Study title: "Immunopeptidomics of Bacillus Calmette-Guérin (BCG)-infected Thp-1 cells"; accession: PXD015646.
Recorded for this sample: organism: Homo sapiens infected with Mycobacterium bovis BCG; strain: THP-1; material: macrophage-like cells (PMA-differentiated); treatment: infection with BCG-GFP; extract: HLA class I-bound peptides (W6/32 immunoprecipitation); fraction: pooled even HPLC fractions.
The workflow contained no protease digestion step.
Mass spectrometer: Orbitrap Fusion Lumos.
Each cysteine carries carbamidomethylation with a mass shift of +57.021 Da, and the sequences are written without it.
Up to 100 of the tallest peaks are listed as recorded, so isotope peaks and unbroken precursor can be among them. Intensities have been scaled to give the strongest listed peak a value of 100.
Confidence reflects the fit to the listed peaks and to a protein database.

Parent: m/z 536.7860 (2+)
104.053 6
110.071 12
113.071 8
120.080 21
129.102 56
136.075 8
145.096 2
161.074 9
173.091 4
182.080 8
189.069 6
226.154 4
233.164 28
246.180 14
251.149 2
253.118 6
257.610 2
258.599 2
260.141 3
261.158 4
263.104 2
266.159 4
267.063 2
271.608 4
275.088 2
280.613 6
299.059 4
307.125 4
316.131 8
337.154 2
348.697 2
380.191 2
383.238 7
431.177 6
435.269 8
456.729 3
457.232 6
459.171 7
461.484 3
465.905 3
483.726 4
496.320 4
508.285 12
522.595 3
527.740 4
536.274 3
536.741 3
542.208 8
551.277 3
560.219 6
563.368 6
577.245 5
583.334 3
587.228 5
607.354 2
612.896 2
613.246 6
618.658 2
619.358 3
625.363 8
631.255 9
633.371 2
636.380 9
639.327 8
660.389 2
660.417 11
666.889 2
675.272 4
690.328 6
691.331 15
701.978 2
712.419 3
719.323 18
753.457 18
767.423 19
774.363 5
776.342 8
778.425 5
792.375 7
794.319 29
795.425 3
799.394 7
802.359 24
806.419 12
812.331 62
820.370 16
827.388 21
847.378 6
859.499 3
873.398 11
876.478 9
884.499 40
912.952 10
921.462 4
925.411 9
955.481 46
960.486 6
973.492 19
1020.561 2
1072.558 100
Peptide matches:
1. GMMKELHKV 0.99
Modifications: none; Calculated mass: 1071.5569 Da; Precursor mass error: +0.5 ppm; Cleavages seen: 7 of 8; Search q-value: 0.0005; From protein: Probable E3 ubiquitin-protein ligase HERC6 (HERC6, Q8IVU3); Stretches of unproven order: G1-M2
Identified fragments:
- 1072.558: precursor
- 955.481: b8
- 884.499: y7
- 827.388: b7
- 753.457: y6
- 246.180: y2
- 508.285: int KELH
- 110.071: Imm-H
- 161.074: a2
- 625.363: y5
- 799.394: a7
- 383.238: y3
- 431.177: b4-NH3
- 104.053: Imm-M
- 690.328: b6
- 189.069: b2
- 280.613: b5-NH3(2+)
- 560.219: b5-NH3
- 577.245: b5
- 496.320: y4
- 380.191: int ELH
- 337.154: b6-NH3(2+)
- 607.354: y5-H2O